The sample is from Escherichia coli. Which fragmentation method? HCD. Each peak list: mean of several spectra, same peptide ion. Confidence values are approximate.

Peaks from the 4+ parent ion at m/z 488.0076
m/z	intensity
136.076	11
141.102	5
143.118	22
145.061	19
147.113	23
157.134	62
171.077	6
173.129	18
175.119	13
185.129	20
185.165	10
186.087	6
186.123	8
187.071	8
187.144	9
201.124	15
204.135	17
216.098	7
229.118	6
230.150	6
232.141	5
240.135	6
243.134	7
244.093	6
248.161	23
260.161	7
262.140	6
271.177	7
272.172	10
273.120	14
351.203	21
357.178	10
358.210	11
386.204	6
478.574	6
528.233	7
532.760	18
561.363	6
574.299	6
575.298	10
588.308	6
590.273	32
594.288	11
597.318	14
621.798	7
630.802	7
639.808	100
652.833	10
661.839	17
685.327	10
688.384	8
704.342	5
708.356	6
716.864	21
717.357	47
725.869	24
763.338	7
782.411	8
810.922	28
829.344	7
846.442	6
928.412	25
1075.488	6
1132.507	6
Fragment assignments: 147.113 -> y1 +K; 248.161 -> y2 +T; 561.363 -> y5 +VTI; 597.318 -> y10^2; 661.839 -> y11^2 +E; 725.869 -> y12^2 +Q; 782.411 -> y13^2 +I; 810.922 -> y14^2 +G; 846.442 -> y15^2 +A; 201.124 -> b2 +IS; 386.204 -> b5 +GAG; 588.308 -> y10-H2O^2; 652.833 -> y11-H2O^2; 716.864 -> y12-H2O^2; 717.357 -> y12-NH3^2; 240.135 -> b3-H2O; 173.129 -> a2; 230.150 -> a3; 358.210 -> a5; 186.087 -> int. GAG; 216.098 -> int. SGA; 273.120 -> int. SGAG
Best match: ISGAGIQESHVH[+57.0215]DVTITK (uncertain, 50%); or ISGAGIQESH[+57.0215]VHDVTITK (uncertain, 40%); or ISGAGIQESHVHD[+57.0215]VTITK (outside chance, 5%)
From protein: Inosine-5'-monophosphate dehydrogenase (guaB, P0ADG7)
Residues: 462-479